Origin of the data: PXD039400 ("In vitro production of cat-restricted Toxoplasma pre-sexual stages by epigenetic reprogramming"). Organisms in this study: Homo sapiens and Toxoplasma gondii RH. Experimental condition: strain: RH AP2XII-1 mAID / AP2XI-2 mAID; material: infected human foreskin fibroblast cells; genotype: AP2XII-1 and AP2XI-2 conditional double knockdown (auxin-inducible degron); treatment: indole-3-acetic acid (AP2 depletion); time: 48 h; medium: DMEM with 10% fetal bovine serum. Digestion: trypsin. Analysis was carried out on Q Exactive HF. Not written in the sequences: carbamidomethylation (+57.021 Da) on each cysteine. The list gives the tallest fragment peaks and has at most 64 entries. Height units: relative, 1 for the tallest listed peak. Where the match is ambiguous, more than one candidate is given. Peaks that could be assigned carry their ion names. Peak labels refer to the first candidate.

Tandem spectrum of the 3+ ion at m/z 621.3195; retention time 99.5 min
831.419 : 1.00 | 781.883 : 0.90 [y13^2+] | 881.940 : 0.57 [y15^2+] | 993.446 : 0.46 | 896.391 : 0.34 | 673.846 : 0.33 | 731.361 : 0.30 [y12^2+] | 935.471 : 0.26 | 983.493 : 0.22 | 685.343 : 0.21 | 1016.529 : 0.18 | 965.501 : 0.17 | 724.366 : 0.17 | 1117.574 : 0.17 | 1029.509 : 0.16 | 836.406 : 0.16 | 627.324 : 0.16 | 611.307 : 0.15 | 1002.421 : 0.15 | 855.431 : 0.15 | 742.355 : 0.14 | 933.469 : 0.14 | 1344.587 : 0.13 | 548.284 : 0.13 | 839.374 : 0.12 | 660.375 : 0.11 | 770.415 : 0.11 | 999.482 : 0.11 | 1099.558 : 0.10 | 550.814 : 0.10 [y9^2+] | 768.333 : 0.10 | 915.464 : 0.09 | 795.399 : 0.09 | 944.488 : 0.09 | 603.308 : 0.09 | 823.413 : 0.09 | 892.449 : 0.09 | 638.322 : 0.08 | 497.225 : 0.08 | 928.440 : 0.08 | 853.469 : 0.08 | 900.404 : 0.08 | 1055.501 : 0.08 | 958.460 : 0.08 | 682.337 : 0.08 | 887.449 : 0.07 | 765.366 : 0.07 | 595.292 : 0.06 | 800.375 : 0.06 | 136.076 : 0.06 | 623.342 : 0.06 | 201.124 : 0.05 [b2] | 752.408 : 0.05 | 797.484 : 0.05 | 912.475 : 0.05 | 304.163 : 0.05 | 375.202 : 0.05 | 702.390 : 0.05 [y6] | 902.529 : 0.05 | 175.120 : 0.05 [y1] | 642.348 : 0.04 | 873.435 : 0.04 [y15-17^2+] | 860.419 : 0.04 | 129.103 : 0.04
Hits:
  VTVTDMDRIEVSNLNR (confidence 98%)
Mods: none
Molecular formula: C76H132N24O28S
Theoretical neutral mass: 1860.9364 Da
Error: +0.2 ppm
Share of listed intensity explained: 21%
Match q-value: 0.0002
Precursor neutral mass: 1860.937 Da
Residues whose order the peaks leave open: D5-D7, R8-E10, V11-N15